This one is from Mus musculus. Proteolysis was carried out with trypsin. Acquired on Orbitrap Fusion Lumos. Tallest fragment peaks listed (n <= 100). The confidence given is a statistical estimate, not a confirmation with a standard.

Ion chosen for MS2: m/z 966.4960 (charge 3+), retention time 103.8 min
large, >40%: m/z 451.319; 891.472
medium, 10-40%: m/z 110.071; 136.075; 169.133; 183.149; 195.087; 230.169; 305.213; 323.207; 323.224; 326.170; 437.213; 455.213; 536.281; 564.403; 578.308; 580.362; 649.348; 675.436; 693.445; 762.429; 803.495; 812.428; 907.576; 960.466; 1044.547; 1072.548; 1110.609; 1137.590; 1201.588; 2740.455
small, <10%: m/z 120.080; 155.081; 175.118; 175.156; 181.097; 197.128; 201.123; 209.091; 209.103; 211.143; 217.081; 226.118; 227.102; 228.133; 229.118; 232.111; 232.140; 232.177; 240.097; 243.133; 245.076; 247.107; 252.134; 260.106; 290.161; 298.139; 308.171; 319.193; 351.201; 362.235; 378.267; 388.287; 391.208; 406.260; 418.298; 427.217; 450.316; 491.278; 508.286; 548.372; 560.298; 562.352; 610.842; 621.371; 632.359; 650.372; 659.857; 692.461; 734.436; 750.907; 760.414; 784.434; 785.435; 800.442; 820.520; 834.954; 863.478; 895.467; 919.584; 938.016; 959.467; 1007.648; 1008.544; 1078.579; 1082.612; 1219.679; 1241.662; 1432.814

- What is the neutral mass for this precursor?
  A neutral mass of 2896.466 Da follows from (m/z − 1.00728) × 3.

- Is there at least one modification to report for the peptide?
  Yes. On the peptide: oxidation on M8, carbamidomethylation on C16 and a TMTpro tag on K21.

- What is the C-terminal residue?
  Lysine [K].

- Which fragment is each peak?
  y1 at 451.32 | y2 at 564.40 | y3 at 692.46 | y4 at 820.52 | y5 at 919.58 | b2 at 195.09 | b3 at 308.17 | b4 at 437.21 | b5 at 536.28 | b7 at 812.43 | b8 at 959.47 | b9 at 1072.55 | b10 at 1201.59 | y3-NH3 at 675.44 | y4-NH3 at 803.50 | b3-H2O at 290.16 | b8-CH4SO at 895.47 | b9-CH4SO at 1008.54 | b10-CH4SO at 1137.59 | a5 at 508.29 | a7 at 784.43 | a9 at 1044.55 | internal PID at 326.17 | internal EPID at 455.21 | imm H at 110.07 | imm Y at 136.08 | cleaved tag at 305.21

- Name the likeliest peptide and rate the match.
  HGLEVIYM(+15.99)IEPIDEYC(+57.02)VQQLK(+304.21) (confident, 99%)

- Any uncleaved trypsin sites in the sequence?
  None present.

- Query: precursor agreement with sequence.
  The error is -0.5 ppm relative to the theoretical m/z of 966.4965.

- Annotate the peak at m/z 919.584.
  m/z 919.584, ion y5, the last 5 residues (VQQLK), charge 1+.